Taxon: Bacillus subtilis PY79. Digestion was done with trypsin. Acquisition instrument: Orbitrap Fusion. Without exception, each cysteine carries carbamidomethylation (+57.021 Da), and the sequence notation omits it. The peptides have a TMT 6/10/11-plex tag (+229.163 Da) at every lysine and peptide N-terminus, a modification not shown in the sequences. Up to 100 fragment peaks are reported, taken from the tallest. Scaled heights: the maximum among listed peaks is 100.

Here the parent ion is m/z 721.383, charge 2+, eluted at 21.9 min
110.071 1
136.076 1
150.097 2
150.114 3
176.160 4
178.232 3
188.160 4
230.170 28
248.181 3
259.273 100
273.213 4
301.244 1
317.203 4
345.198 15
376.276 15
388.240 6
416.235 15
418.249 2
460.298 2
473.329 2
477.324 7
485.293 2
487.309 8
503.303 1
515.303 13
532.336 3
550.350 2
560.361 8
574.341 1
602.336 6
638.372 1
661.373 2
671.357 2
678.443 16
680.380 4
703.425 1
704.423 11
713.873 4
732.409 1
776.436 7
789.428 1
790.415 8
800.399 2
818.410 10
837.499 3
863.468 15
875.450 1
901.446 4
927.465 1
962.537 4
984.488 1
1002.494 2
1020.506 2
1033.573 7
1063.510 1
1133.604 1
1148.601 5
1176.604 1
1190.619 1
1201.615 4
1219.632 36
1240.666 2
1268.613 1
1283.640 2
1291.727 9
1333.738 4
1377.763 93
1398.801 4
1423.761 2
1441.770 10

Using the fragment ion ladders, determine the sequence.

The uncharged mass of the precursor at m/z 721.383 (2+) is 1440.751 Da.

Stepping through the y ions from the C-terminus, beginning from water plus a proton (19.018):
y1 376.276: +357.258 = K(+229.16)
y2 477.324: +101.048 = T
y 927.465: +450.141 = an open gap
The last y ion falls 514.29 short of MH+, which corresponds to a gap that could be E + R, or V + W, after taking off the terminal +229.16

b-ion ladder, read starting at the N-terminus, from a single proton (1.007):
b1 345.198: +344.191 = D with the terminal +229.16
b2 416.235: +71.037 = A
b3 515.303: +99.068 = V
b4 602.336: +87.033 = S
b6 818.410: +216.074 = a gap that could be D + T, or E + S
Last b ion to whole peptide (MH+, less water): 605.34 = an open gap

From b 818.410, y 477.324 and the neutral mass: 147.03 = M(+15.99)

The steps fix DAVS<gap 216.074>M[Oxidation]TK, where a mass stands for residues that they leave open.

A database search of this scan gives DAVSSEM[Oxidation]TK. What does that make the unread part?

Gap 216.074 -> SE (216.075)
Total: 1440.754 Da calculated, 1440.751 Da from the precursor.

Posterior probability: 99%
Ion assignments:
- 230.170: cleaved tag
- 376.276: y_1
- 416.235: b_2
- 863.468: y_6-CH4SO
- 345.198: b_1
- 515.303: b_3
- 1441.770: precursor
- 818.410: b_6
- 790.415: a_6
- 487.309: a_3
- 560.361: y_3-CH4SO
- 1033.573: y_8-CH4SO
- 477.324: y_2
- 776.436: y_5-CH4SO
- 388.240: a_2
- 602.336: b_4
- 962.537: y_7-CH4SO
- 901.446: b_7-CH4SO
- 317.203: a_1
- 671.357: b_5-H2O
- 1002.494: b_8-CH4SO
- 800.399: b_6-H2O
- 460.298: y_2-NH3
- 574.341: a_4
- 927.465: y_6